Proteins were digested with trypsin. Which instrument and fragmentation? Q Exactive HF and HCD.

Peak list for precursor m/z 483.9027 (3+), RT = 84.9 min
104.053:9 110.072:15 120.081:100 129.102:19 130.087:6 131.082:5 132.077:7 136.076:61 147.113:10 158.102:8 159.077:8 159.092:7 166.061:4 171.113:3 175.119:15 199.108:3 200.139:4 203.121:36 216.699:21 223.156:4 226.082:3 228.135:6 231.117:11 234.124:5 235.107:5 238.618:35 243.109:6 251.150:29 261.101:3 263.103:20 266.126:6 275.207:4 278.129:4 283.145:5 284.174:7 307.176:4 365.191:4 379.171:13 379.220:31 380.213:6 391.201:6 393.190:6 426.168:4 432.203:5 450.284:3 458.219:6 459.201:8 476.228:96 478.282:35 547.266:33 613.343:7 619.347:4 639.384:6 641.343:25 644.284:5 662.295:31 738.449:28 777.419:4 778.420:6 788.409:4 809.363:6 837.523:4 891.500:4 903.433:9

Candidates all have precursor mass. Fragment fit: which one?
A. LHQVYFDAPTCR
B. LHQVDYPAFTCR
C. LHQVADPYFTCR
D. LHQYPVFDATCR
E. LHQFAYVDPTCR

Answer: A

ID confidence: near certain, 99%
Matched peaks:
mz,ion
120.081,imm F
476.228,y4
136.076,imm Y
478.282,b4
238.618,y4^2
547.266,y5
662.295,y6
251.150,b2
641.343,b5
263.103,int(FD)
175.119,y1
110.072,imm H
379.171,y3
903.433,b7
459.201,y4-NH3
613.343,a5
809.363,y7
266.126,int(HQ)
458.219,y4-H2O
228.135,int(QV)
391.201,int(QVY)
644.284,y6-H2O
235.107,int(FD-CO)
278.129,y2
426.168,int(YFD)
365.191,int(HQV)
788.409,b6
200.139,int(QV-CO)
223.156,a2
199.108,int(PT)
261.101,y2-NH3
450.284,a4
171.113,int(PT-CO)